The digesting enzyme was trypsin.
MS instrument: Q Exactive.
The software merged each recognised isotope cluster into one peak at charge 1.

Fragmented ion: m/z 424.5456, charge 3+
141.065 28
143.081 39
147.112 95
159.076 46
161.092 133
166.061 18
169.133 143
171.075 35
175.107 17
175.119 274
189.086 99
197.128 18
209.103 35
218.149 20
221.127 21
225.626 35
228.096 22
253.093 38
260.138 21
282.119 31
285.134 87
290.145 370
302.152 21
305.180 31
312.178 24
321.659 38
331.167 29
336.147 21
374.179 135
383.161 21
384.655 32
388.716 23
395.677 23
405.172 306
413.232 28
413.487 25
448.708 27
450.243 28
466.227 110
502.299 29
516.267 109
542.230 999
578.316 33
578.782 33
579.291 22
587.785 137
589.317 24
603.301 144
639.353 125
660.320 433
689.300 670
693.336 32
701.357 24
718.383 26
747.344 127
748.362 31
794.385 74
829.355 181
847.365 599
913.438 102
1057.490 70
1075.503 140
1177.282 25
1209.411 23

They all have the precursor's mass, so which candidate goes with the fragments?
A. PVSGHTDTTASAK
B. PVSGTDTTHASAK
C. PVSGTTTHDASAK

Choice A (PVSGHTDTTASAK). Matched ions (b and y): 13 for A, 8 for B and 8 for C.

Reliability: near certain, 99%
Labelled peaks:
ion	m/z
y1+	147.112
a2+	169.133
b2+	197.128
y2+	218.149
internal SGH	282.119
b6++	290.145
y3+	305.180
b9++	448.708
y9++	466.227
y6+	578.316
y12-H2O++	578.782
b6+	579.291
y12++	587.785
y7+	693.336
y8+	794.385
y9-H2O+	913.438
y11-H2O+	1057.490
y11+	1075.503